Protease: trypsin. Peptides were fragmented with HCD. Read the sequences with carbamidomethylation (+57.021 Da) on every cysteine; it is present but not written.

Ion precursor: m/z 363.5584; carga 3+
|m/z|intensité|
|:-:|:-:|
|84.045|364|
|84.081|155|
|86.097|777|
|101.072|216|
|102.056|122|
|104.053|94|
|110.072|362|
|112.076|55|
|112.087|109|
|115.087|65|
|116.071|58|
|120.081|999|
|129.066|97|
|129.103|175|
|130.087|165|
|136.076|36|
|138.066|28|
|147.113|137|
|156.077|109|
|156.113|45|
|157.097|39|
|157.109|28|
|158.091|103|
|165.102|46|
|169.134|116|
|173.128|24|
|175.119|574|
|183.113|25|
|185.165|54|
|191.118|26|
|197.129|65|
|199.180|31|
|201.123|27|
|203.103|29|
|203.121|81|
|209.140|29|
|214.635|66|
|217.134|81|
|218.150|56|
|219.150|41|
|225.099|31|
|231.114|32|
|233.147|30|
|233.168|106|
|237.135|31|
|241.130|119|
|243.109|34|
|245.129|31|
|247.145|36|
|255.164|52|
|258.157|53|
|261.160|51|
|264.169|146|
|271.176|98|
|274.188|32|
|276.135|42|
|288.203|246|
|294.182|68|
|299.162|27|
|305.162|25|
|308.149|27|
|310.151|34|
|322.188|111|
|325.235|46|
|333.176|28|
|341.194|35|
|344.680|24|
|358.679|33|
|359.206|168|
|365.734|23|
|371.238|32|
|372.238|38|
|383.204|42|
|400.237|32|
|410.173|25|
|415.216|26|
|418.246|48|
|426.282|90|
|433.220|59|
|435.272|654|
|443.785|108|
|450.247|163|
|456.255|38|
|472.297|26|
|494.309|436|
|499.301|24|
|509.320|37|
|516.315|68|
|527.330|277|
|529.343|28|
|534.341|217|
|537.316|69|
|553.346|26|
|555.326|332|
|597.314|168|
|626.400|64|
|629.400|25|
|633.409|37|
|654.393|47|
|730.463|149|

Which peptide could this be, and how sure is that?
TTRPVVFLR
Est. probability: 99%

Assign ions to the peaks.
m/z 86.097: Imm-L/I
m/z 112.087: Imm-R-NH3
m/z 120.081: Imm-F
m/z 157.109: y1-H2O
m/z 158.091: y1-NH3
m/z 169.134: internal PV-CO
m/z 175.119: y1
m/z 197.129: internal PV
m/z 203.103: b2
m/z 219.150: internal VF-CO
m/z 247.145: internal VF
m/z 258.157: internal TR
m/z 261.160: internal FL
m/z 271.176: y2-NH3
m/z 288.203: y2
m/z 341.194: b3-H2O
m/z 359.206: b3
m/z 365.734: y6++
m/z 418.246: y3-NH3
m/z 435.272: y3
m/z 443.785: y7++
m/z 456.255: b4
m/z 494.309: y8++
m/z 527.330: a5
m/z 534.341: y4
m/z 537.316: b5-H2O
m/z 555.326: b5
m/z 626.400: a6
m/z 633.409: y5
m/z 654.393: b6
m/z 730.463: y6

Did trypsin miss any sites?
Count: 0.